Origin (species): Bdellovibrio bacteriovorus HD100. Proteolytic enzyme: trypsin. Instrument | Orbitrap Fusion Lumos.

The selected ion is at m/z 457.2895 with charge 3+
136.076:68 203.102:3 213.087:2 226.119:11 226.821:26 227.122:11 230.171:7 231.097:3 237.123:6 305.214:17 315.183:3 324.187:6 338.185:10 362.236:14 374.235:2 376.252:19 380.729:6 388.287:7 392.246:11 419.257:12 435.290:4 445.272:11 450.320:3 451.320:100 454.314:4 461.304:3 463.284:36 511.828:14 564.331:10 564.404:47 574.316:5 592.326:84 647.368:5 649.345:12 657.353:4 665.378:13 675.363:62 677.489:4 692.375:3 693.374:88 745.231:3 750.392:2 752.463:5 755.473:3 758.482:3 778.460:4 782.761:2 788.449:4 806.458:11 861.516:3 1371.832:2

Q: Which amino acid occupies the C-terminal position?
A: Lysine (K)

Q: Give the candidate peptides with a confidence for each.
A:
1. [+304.2071]-SAETLLK[+304.2071] (almost certain, 98%)

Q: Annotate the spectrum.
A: {"internal-ET-CO": 203.102, "internal-ET-H2O": 213.087, "internal-ET": 231.097, "whole tag": 305.214, "b1": 392.246, "a2": 435.290, "b2-H2O": 445.272, "y1": 451.320, "b2": 463.284, "a3": 564.331, "y2": 564.404, "b3-H2O": 574.316, "b3": 592.326, "a4": 665.378, "b4-H2O": 675.363, "y3": 677.489, "b4": 693.374, "a5": 778.460, "b5-H2O": 788.449, "b5": 806.458}

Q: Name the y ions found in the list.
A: y1, y2 and y3.

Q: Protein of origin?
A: Adventurous gliding motility protein U (agmU, Q6MMZ1), residues 690 to 696.